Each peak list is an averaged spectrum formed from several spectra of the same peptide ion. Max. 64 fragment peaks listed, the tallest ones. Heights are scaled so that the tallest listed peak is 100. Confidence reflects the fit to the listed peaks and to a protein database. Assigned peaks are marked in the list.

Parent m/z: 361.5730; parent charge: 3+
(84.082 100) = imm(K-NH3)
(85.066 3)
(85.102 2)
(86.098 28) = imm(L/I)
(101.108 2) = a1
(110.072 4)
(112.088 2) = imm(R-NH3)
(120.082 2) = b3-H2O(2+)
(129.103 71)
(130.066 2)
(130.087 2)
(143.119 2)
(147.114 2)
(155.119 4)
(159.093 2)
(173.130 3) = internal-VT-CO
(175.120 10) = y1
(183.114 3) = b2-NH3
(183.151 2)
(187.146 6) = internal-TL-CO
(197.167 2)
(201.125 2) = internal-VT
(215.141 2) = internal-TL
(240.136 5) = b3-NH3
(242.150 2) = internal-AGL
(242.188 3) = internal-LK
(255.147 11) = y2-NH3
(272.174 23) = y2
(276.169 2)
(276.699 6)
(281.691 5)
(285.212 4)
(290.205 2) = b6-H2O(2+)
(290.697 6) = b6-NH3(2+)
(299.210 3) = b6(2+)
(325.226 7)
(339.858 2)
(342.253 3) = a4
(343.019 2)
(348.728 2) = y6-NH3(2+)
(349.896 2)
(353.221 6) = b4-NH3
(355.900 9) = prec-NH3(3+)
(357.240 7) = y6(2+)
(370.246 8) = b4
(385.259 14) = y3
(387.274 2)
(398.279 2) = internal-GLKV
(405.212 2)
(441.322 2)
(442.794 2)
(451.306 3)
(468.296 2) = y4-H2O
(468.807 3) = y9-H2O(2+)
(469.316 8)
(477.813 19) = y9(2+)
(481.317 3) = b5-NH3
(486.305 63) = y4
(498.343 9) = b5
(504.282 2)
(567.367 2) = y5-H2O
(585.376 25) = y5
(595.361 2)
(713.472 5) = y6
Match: KAGLKVTLPR
Assignment confidence: 0.99
Modified residues: none
Share of listed intensity explained: 72%
Cleavages seen: 7 of 9
Protein's organism: Escherichia coli

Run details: Source species: Escherichia coli. Fragmentation type: HCD.